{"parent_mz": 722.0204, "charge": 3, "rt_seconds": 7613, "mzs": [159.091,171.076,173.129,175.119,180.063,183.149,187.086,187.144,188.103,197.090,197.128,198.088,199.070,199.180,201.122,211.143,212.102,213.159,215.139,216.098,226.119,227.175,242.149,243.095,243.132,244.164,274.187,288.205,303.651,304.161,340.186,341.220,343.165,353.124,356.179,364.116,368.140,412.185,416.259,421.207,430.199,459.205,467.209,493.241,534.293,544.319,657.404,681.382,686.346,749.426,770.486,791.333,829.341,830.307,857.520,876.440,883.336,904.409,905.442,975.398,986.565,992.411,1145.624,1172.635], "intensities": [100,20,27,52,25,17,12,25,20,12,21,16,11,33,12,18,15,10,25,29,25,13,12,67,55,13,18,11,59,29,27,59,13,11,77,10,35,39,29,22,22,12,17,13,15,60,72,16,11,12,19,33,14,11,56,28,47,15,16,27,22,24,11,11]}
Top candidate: AGGPNLDM[+15.9949]GYWESLLQQLR
Chance of being right: 0.99
PTMs: oxidation on M8
Chemical formula: C95H146N26O30S
Calculated monoisotopic mass: 2163.0419 Da
Error: -1.2 ppm
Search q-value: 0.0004
Species: Homo sapiens
Precursor neutral mass: 2163.039 Da
Order not fixed by the main ion series: A1-G9
Assigned peaks:
  159.091 imm(W)
  175.119 y1
  212.102 internal GGP
  288.205 y2
  416.259 y3
  493.241 b6-NH3
  544.319 y4
  657.404 y5
  770.486 y6
  829.341 b9
  857.520 y7
  975.398 b10-NH3
  986.565 y8
  992.411 b10
  1172.635 y9

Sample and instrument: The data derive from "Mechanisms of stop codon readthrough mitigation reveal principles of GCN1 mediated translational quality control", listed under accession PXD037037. Organisms in this study: Caenorhabditis elegans and Homo sapiens. Digested with trypsin. Spectra from Q Exactive HF, fragmentation method HCD.